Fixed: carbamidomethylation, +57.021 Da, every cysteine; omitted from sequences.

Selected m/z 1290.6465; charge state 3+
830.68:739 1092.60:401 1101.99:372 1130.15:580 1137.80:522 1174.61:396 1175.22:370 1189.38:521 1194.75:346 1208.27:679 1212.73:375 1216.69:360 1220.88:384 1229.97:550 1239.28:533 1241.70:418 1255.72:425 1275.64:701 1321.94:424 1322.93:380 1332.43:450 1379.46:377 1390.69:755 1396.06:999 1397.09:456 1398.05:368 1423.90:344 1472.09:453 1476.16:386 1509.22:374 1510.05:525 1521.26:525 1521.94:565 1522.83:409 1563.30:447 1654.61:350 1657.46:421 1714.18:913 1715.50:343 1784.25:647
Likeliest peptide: SSTYKPDGTSIAIQYGTGQMAGFLSTDYVTIGDVVVK
Reliability: good, 90%
Close rivals: nothing close
Monoisotopic mass: 3868.9081 Da | Error: +2.5 ppm | Source protein: Peptidase A1 domain-containing protein (SELMODRAFT_166719, D8QZN2) | Organism: Selaginella moellendorffii | Precursor neutral mass: 3868.918 Da
Marked peaks: {"830.68": "y8", "1137.80": "b11", "1321.94": "b13", "1322.93": "b13+i", "1396.06": "y13", "1397.09": "y13+i", "1423.90": "y27(2+)", "1509.22": "y14", "1714.18": "b33(2+)", "1784.25": "y17"}

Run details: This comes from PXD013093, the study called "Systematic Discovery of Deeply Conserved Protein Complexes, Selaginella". The sample comes from Selaginella moellendorffii. Sample details: run type: fraction series; material: green tissue; extract: native protein extract, size exclusion chromatography; fraction: SEC fraction 33. The protease used was trypsin. The mass spectrometer used for acquisition was Orbitrap Fusion Lumos. Fragment masses are of low resolution, good to about 0.5 m/z.